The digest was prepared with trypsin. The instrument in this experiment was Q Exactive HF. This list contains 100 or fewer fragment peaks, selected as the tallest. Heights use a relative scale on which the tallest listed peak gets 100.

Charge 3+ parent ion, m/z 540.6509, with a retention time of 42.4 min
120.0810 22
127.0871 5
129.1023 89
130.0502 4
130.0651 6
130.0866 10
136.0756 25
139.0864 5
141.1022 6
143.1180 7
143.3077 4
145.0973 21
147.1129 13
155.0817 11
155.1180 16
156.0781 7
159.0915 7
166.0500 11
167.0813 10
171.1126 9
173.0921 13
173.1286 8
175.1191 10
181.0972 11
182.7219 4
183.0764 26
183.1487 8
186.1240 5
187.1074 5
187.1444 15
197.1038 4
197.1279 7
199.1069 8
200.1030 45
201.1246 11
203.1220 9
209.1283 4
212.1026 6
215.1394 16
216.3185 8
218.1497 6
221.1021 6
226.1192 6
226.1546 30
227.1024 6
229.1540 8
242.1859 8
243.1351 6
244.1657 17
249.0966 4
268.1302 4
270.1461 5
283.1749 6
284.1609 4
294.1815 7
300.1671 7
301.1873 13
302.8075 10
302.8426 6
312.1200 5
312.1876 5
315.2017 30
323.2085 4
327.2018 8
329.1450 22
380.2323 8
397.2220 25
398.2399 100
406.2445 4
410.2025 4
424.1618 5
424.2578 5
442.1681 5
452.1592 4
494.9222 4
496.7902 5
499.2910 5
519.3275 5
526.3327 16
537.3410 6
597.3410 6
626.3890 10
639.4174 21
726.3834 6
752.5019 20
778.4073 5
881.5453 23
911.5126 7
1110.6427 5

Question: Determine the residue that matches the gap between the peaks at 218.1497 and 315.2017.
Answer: The interval measures 97.0520 and matches proline (P), residue mass 97.0528.

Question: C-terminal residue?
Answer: Residue: lysine (K).

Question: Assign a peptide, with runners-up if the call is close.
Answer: TAPKTPIPSTPTLPAK
Match confidence: 99%

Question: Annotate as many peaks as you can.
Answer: 147.1129 (y1+); 218.1497 (y2+); 315.2017 (y3+); 626.3890 (y6+); 911.5126 (y9+); 173.0921 (b2+); 270.1461 (b3+); 398.2399 (b4+); 499.2910 (b5+); 129.1023 (y1-H2O+); 130.0866 (y1-NH3+); 201.1246 (y2-NH3+); 155.0817 (b2-H2O+); 380.2323 (b4-H2O+); 145.0973 (a2+); 327.2018 (internal PKT); 424.2578 (internal PKTP); 537.3410 (internal PKTPI)

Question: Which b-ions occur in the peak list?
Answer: b2, b3, b4 and b5.

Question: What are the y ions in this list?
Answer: y1, y2, y3, y6 and y9.